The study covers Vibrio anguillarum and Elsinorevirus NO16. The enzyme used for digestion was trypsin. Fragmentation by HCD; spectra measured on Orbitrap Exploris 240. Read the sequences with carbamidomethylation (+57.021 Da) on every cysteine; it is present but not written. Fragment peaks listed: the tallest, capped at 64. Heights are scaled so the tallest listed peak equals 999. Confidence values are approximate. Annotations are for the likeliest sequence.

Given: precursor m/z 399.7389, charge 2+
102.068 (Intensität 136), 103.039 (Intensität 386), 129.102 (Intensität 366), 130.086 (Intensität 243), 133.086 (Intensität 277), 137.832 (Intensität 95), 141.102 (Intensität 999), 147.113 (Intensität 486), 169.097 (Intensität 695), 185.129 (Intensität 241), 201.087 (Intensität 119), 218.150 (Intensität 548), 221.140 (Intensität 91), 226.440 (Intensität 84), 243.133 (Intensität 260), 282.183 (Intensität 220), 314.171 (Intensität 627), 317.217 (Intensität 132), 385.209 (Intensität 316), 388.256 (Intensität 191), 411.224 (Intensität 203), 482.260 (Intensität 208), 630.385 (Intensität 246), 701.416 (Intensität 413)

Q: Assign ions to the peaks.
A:
ion	m/z
y1 +K	147.11
y2 +A	218.15
y3 +V	317.22
y4 +A	388.26
y6 +LE	630.39
y7 +A	701.42
b2 +PA	169.10
b3 +L	282.18
b4 +E	411.22
b5 +A	482.26
y1-H2O	129.10
y1-NH3	130.09
a2	141.10
int(AL)	185.13
int(EA)	201.09
int(LE)	243.13
int(ALE)	314.17
int(ALEA)	385.21

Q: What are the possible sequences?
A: PALEAVAK (prob. 99%)